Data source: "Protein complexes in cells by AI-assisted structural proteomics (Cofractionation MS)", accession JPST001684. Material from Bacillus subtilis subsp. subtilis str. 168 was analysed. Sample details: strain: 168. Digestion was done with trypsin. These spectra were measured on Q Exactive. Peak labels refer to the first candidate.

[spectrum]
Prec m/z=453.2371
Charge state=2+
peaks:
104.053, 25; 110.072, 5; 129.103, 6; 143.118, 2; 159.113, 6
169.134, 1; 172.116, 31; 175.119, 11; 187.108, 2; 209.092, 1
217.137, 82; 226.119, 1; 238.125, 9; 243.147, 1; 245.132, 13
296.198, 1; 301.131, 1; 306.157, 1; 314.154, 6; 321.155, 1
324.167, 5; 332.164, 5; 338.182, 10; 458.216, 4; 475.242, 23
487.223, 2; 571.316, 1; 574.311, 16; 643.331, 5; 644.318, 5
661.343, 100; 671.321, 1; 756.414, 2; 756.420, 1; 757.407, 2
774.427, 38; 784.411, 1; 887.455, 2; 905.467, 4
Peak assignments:
y1 +R	175.119
y2 +Y	338.182
y3 +H	475.242
y4 +V	574.311
y5 +S	661.343
y6 +L	774.427
b2 +ML	245.132
b3 +S	332.164
y2-NH3	321.155
y3-NH3	458.216
y5-H2O	643.331
y5-NH3	644.318
y6-H2O	756.414
y6-NH3	757.407
b3-H2O	314.154
a2	217.137
prec	905.467
int SV-CO	159.113
int SV	187.108
int HY	301.131
int SVH-H2O	306.157
int SVH	324.167
imm(M)	104.053
imm(H)	110.072
Best hit: MLSVHYR
Match confidence: 0.99
Elemental formula: C40H64N12O10S; Taxon: Bacillus subtilis; Observed mass: 904.460 Da; Peptide ends: one end was not made by the enzyme